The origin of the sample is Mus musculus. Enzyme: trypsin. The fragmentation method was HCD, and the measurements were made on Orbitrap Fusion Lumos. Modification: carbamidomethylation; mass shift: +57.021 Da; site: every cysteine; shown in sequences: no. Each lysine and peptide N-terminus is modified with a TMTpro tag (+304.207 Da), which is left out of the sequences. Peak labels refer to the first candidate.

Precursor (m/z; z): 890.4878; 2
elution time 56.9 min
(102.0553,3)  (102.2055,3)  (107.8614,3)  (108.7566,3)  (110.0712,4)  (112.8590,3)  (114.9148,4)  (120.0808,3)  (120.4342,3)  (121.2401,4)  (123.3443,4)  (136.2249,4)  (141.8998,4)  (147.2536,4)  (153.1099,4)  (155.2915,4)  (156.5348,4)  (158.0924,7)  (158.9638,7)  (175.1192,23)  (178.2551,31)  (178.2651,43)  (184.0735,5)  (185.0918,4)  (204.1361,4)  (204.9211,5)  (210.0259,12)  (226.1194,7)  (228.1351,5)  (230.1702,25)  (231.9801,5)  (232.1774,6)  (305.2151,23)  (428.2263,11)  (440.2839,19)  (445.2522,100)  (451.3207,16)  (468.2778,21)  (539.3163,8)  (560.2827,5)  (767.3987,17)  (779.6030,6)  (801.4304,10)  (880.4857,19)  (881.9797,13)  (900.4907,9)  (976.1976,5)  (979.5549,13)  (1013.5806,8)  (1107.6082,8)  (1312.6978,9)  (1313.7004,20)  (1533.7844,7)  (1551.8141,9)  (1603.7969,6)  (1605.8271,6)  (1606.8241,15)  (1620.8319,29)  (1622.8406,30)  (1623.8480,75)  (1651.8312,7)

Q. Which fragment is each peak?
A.
  175.1192 y1 +R
  445.2522 y4 +NGV
  560.2827 y5 +D
  900.4907 y8 +VQL
  1013.5806 y9 +L
  1312.6978 y12 +ANN
  468.2778 b1 +Y
  539.3163 b2 +A
  767.3987 b4 +NN
  880.4857 b5 +L
  979.5549 b6 +V
  1107.6082 b7 +Q
  158.0924 y1-NH3
  428.2263 y4-NH3
  440.2839 a1
  881.9797 parent-NH3++
  305.2151 intact tag

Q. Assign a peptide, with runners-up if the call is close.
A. YANNLVQLDNGVR
P(correct): 0.99

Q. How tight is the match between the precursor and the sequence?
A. Expected m/z 890.4873; deviation +0.6 ppm.

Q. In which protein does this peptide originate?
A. Ubiquitin carboxyl-terminal hydrolase 13 (Usp13, Q5BKP2), residues 189 to 201.

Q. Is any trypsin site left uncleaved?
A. The peptide contains none.

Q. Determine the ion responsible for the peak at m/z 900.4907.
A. The identity of the m/z 900.4907 peak is y8: the last 8 residues (VQLDNGVR), charge 1+.